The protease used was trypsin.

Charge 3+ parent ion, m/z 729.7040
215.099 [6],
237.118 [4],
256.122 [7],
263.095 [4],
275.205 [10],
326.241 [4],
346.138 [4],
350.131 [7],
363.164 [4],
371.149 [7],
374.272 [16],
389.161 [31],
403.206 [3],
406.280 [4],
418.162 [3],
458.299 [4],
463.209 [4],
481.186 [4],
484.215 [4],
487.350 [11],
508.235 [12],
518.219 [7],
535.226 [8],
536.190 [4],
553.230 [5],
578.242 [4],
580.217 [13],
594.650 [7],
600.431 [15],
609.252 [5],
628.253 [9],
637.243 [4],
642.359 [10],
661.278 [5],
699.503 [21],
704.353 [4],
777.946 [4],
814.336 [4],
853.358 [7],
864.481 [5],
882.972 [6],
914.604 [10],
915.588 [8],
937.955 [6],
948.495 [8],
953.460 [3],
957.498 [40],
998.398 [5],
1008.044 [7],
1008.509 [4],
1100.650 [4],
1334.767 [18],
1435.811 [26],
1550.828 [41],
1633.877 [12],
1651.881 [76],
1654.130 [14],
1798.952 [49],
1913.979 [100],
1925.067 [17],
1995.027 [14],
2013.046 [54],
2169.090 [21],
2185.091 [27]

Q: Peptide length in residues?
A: Length: 20 residues.

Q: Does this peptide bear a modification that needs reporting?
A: No reportable modification.

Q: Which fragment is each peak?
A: 275.205 [y2 +KK]; 374.272 [y3 +V]; 699.503 [y6 +VII]; 914.604 [y8 +SQ]; 1100.650 [y10 +DA]; 1334.767 [y12 +YA]; 1435.811 [y13 +T]; 1550.828 [y14 +D]; 1651.881 [y15 +T]; 1798.952 [y16 +F]; 1913.979 [y17 +D]; 957.498 [y17++]; 2013.046 [y18 +V]; 389.161 [b4]; 853.358 [b8]; 1633.877 [y15-H2O]; 948.495 [y17-H2O++]; 1995.027 [y18-H2O]; 371.149 [b4-H2O]; 518.219 [b5-H2O]; 998.398 [b9-H2O]; 326.241 [internal-VII]; 350.131 [internal-YAD]

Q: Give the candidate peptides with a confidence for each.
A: SSVDFTDTYADASQVIIVKK
Match confidence: very strong, 99%
Close rivals: -

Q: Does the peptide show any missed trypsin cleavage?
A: Total missed: 1 (after K19).

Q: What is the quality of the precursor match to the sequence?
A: Since the calculated m/z is 729.7108, the error works out to -9.4 ppm.

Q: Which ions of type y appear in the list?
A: y2, y3, y6, y8, y10, y12, y13, y14, y15, y16, y17 and y18.